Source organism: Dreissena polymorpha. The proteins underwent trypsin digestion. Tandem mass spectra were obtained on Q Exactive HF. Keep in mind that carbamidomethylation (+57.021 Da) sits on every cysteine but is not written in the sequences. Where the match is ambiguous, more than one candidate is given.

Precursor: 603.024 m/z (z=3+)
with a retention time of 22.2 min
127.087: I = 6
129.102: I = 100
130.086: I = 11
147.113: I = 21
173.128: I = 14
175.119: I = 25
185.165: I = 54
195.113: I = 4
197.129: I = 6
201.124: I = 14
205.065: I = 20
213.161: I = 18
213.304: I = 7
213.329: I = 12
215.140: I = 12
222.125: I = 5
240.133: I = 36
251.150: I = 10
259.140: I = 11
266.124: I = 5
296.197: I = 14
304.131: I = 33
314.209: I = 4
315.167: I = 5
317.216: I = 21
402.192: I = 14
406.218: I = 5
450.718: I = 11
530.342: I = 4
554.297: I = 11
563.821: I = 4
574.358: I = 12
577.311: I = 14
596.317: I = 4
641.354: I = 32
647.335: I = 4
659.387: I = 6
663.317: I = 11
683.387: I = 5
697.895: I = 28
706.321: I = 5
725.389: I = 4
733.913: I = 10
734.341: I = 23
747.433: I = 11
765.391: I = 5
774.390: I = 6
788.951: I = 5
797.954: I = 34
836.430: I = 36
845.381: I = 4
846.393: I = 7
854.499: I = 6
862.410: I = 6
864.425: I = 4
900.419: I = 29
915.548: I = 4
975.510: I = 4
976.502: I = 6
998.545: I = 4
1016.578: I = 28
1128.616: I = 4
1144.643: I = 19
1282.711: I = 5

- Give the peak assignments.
  129.102 y1-H2O, 130.086 y1-NH3, 147.113 y1, 185.165 a2, 213.161 b2, 296.197 b3-H2O, 314.209 b3, 530.342 y4, 563.821 y9-H2O(2+), 641.354 y10(2+), 659.387 y5, 697.895 y11(2+), 747.433 y12(2+), 788.951 y13-H2O(2+), 797.954 y13(2+), 854.499 y14(2+), 915.548 y7, 1016.578 y8, 1144.643 y9

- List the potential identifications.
  #1 VLTVIHQTQKENLRK (0.99)

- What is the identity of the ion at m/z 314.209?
  At m/z 314.209: b3, corresponding to the first 3 residues (VLT), charge 1+.

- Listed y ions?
  y1, y4, y5, y7, y8, y9, y10, y11, y12, y13 and y14.

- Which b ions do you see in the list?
  b2 and b3.

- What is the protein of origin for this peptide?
  Large ribosomal subunit protein uL29 (DPMN_111794, A0A9D4KEH4), residues 59 to 73.